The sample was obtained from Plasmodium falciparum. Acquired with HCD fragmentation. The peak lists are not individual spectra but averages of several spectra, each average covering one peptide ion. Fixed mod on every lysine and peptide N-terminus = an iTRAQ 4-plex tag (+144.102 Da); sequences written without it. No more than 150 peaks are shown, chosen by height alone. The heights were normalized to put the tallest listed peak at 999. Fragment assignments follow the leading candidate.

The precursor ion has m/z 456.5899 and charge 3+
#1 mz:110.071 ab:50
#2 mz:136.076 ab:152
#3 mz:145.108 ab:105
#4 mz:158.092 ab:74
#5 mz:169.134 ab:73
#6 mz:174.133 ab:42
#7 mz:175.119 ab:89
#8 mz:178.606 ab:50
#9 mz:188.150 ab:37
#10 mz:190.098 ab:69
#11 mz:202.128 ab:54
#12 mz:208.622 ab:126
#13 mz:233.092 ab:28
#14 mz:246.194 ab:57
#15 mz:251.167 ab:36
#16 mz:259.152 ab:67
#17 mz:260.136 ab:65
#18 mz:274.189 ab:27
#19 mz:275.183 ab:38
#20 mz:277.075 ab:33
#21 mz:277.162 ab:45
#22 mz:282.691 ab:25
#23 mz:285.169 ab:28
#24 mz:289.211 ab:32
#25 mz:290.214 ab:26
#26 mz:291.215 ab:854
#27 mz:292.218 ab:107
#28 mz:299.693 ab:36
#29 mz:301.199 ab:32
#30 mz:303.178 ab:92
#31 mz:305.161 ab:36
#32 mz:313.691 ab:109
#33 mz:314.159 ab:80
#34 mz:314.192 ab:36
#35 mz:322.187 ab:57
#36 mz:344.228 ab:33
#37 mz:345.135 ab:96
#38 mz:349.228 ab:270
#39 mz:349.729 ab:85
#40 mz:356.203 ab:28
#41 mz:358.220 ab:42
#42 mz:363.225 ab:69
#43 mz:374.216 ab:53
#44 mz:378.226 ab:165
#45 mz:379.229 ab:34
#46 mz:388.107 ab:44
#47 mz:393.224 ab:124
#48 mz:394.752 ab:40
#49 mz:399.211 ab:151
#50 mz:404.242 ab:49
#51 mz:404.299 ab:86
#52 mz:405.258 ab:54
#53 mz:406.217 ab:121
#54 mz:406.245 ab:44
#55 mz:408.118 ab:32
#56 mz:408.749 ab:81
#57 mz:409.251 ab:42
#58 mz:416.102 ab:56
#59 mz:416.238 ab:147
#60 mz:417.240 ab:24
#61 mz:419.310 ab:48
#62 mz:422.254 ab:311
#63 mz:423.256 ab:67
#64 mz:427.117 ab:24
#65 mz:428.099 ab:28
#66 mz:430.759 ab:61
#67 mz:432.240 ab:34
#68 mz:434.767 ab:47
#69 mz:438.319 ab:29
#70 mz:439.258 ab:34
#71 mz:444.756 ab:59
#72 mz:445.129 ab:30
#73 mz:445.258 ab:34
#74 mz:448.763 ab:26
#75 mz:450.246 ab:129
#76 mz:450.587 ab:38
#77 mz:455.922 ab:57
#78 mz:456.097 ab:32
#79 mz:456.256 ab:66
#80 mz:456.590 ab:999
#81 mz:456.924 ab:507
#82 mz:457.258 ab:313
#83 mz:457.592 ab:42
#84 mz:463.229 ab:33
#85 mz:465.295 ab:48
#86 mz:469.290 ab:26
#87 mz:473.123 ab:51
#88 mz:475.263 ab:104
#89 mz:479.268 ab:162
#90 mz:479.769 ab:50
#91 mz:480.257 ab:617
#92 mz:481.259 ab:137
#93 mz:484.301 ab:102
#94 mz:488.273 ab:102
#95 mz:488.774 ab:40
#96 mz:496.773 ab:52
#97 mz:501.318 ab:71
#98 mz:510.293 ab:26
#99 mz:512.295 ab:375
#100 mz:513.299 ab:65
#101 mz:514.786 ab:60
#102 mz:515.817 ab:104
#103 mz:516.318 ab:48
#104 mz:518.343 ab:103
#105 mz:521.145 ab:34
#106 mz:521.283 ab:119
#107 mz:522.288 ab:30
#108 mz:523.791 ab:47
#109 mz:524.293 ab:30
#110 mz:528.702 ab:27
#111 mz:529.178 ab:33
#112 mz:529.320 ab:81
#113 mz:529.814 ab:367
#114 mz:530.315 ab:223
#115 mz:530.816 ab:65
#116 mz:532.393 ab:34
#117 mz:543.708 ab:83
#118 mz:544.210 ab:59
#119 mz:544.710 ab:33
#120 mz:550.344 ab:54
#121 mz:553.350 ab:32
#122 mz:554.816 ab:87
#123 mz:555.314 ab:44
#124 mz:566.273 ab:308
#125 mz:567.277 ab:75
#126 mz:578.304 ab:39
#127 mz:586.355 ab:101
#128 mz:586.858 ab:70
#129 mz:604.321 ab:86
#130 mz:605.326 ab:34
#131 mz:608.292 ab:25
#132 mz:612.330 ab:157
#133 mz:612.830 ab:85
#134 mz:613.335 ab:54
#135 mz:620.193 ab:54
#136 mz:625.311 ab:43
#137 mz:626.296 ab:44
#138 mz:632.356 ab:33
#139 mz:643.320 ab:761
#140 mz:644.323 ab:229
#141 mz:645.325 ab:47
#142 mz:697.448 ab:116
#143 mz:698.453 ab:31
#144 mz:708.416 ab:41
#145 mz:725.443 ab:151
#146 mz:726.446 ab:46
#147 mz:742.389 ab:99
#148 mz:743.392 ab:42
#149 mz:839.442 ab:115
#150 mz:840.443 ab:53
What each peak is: y1+ +R 175.119; y2+ +F 322.187; y3+ +A 393.224; y4+ +S 480.257; y5+ +Y 643.320; y6+ +V 742.389; y7+ +P 839.442; y9++ +RI 554.816; b1+ +D 260.136; b2+ +R 416.238; b2++ 208.622; b3+ +I 529.320; b4++ +P 313.691; b5+ +V 725.443; b5++ 363.225; b6++ +Y 444.756; b7++ +S 488.273; b8++ +A 523.791; y1-NH3+ 158.092; y2-NH3+ 305.161; y4-NH3+ 463.229; y5-H2O+ 625.311; y5-NH3+ 626.296; b2-NH3+ 399.211; b3-NH3+ 512.295; b5-NH3+ 708.416; b7-H2O++ 479.268; b8-H2O++ 514.786; a5+ 697.448; p-H2O+++ 450.587; p+++ 456.590; immonium Y 136.076; cleaved tag 145.108; b4++ iso1 314.192; b2+ iso1 417.240; b6++ iso1 445.258; p+++ iso1 456.924; p+++ iso2 457.258; p+++ iso3 457.592; b7-H2O++ iso1 479.769; y4+ iso1 481.259; b7++ iso1 488.774; b3-NH3+ iso1 513.299; b8++ iso1 524.293; y9++ iso1 555.314; y5+ iso1 644.323; y5+ iso2 645.325; a5+ iso1 698.453; b5+ iso1 726.446; y6+ iso1 743.392; y7+ iso1 840.443
Proposed sequence: DRIPVYSAFR, 99%
Calculated mass: 1366.7479 Da
Share of listed intensity explained: 49%
Stretches of unproven order: none